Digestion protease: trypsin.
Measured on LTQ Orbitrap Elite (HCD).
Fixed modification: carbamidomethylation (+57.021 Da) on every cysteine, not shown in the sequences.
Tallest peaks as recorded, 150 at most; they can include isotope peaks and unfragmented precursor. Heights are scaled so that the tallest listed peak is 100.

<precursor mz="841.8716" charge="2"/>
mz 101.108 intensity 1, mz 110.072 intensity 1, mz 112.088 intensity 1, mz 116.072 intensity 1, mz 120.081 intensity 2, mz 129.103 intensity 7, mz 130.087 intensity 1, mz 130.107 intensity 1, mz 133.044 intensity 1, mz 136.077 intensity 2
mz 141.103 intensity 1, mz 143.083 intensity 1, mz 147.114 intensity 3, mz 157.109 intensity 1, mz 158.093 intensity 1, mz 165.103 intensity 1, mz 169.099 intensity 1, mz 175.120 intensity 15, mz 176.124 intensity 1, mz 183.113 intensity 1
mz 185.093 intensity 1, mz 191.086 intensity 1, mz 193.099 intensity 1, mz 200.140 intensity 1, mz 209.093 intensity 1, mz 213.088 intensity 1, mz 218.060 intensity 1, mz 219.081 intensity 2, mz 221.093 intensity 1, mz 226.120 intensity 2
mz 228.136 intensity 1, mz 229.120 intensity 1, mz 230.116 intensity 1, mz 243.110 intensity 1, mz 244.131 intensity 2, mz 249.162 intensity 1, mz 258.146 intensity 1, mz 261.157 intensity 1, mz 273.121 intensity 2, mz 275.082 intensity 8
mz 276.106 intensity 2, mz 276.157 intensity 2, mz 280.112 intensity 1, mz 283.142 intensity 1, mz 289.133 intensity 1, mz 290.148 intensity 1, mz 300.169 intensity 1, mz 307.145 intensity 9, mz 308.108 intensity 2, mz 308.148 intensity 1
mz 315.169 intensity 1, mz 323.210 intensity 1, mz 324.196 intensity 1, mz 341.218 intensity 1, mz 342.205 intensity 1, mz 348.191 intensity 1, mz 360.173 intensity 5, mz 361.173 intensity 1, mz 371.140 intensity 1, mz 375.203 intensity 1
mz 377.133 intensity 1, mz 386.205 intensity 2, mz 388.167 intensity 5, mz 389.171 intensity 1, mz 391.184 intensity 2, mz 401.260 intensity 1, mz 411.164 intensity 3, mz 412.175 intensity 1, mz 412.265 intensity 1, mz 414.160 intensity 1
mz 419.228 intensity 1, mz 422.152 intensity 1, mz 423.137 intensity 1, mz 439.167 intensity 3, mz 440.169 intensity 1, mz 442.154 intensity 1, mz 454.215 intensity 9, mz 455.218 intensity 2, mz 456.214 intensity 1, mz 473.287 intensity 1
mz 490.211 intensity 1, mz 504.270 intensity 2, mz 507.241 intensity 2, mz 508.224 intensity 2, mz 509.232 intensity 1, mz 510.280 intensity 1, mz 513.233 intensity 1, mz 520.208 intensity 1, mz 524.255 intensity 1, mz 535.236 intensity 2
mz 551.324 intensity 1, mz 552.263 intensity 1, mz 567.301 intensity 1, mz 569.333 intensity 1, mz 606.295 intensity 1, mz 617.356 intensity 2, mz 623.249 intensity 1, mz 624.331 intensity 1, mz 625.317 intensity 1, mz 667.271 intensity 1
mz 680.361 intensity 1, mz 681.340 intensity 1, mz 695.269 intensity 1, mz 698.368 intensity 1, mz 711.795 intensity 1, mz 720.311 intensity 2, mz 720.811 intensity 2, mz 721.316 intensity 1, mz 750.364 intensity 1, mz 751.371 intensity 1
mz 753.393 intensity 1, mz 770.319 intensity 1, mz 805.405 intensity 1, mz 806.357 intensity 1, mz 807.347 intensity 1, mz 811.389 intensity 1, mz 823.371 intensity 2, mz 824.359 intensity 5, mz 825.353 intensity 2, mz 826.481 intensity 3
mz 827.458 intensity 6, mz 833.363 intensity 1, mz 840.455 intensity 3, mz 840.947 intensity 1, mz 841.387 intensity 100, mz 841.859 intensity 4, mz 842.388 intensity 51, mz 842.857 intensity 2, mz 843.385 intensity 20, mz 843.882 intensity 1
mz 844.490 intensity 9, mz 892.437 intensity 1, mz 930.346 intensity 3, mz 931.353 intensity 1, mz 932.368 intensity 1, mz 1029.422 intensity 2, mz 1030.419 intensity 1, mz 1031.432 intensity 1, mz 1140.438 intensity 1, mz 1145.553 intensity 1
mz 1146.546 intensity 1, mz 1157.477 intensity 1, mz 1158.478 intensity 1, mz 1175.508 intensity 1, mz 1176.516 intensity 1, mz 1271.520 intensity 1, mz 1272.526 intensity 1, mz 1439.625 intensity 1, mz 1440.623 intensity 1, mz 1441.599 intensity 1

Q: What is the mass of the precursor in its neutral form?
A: Applying (m/z − 1.00728) × 2 yields 1681.729 Da.

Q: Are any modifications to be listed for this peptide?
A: No reportable modification.

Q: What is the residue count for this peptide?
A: 14 residues long.

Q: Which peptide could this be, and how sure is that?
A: KDPANQVCFDCSNK - 99%

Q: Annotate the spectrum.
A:
129.103	y1-H2O+
930.346	y7+
147.114	y1+
720.311	y12++
244.131	b2+
508.224	y4+
720.811	y12++ 13C
226.120	b2-H2O+
120.081	immonium F
1029.422	y8+
931.353	y7+ 13C
133.044	immonium C(cam)
130.087	y1-NH3+
261.157	y2+
1271.520	y10+
1439.625	y12+
1440.623	y12+ 13C
721.316	y12++ 13C2
770.319	y6+
509.232	y4+ 13C
1272.526	y10+ 13C
348.191	y3+
490.211	y4-H2O+
1157.477	y9+
623.249	y5+
833.363	parent-NH3++
753.393	b7+
101.108	a1+
711.795	b12++
1030.419	y8+ 13C
1158.478	y9+ 13C
130.107	y1-H2O+ 13C